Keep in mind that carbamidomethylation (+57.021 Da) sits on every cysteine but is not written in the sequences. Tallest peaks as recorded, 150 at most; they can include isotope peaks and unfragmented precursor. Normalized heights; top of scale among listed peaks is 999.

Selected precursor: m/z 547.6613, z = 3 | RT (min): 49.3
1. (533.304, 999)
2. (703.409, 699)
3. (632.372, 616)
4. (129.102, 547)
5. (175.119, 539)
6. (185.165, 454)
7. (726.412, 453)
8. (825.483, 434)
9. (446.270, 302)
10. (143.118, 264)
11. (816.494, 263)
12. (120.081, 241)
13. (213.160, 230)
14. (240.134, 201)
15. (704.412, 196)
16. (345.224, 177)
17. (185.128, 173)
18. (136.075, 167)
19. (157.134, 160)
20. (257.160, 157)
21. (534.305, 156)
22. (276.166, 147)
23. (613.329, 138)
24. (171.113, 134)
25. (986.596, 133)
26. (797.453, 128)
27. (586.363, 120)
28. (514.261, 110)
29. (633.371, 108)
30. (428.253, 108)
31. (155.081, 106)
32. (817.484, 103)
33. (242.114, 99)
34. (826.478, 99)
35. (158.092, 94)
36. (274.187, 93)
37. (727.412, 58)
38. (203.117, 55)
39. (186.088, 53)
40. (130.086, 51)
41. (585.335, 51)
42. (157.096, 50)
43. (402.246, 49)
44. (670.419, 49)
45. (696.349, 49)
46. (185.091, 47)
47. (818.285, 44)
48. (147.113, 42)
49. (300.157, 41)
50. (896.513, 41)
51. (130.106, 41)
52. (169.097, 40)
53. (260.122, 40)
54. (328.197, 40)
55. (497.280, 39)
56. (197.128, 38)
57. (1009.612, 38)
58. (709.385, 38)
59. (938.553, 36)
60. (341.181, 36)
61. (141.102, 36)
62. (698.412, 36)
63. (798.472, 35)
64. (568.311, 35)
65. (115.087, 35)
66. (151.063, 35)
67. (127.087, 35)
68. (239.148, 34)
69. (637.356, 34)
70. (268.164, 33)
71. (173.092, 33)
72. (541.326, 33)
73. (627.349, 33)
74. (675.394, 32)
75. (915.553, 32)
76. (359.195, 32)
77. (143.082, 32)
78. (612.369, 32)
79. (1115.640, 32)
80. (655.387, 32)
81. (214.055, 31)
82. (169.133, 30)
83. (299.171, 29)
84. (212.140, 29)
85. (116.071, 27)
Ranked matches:
1) VIGQKEAVIAVSTAVR	0.99
Mods: none
Intensity explained: 69%
From protein: Chaperone protein ClpB (clpB, N0BHX2)
Position in protein: 570-585
Identified fragments: internal IG-CO at 143.118 | internal TA-H2O at 155.081 | internal IA-CO at 157.134 | y1-NH3 at 158.092 | internal IG at 171.113 | internal TA at 173.092 | y1 at 175.119 | internal IA at 185.128 | a2 at 185.165 | internal GQ at 186.088 | b2 at 213.160 | internal STA-H2O at 242.114 | y2-NH3 at 257.160 | internal STA at 260.122 | y2 at 274.187 | internal IGQ at 299.171 | internal EAV at 300.157 | y3 at 345.224 | internal AVST at 359.195 | internal KEAV at 428.253 | y4 at 446.270 | y5 at 533.304 | y5 13C at 534.305 | y6 at 632.372 | y6 13C at 633.371 | b14-H2O++ at 675.394 | y7 at 703.409 | y7 13C at 704.412 | b7-NH3 at 709.385 | b7 at 726.412 | b7 13C at 727.412 | y8 at 816.494 | b8 at 825.483 | y9 at 915.553 | y10 at 986.596 | b10 at 1009.612 | y11 at 1115.640

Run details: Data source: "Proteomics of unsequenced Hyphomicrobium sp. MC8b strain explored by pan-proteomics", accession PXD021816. The biological material was derived from Hyphomicrobium sp. MC8b. Conditions of this sample: strain: MC8b; material: cells; medium: mineral minimal medium; time: exponential phase; genome: PRJEB40967. Protease for the digest: trypsin. The mass spectrometer used for acquisition was Q Exactive HF.